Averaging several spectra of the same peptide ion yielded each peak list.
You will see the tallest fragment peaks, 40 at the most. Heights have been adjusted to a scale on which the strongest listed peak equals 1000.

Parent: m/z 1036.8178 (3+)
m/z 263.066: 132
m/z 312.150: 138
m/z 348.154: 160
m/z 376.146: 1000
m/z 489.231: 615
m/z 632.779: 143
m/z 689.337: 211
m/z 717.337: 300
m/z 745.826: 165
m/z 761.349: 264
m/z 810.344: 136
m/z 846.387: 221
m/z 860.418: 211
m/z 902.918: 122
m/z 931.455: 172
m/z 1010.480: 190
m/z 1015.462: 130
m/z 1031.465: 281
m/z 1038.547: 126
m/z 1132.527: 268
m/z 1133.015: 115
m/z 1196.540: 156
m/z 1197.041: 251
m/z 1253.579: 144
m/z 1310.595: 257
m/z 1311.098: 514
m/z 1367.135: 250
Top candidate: M(ox)DIIDLEDETIDAEILNSMAVTNDHFK
Confidence: good
Lower-ranked matches: nothing close
Mods: oxidation on M1; Chemical formula: C132H210N32O50S2; Calculated mass: 3107.4315 Da; Bonds covered: 9 of 26; Stretches of unproven order: M1-D2, D5-L6, D8-I11, D12-M19, T22-K27
Matched peaks: 263.066 is b2, 312.150 is b3-CH4SO, 348.154 is a3, 376.146 is b3, 489.231 is b4, 689.337 is a6, 717.337 is b6, 761.349 is y6, 846.387 is b7, 860.418 is y7, 902.918 is y16 2+, 931.455 is y8, 1015.462 is parent-CH4SO 3+, 1196.540 is y21 2+, 1197.041 is y21 2+ iso1, 1310.595 is y23 2+, 1311.098 is y23 2+ iso1, 1367.135 is y24 2+

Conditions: The sample was prepared from Zea mays. Precursors were fragmented using CID.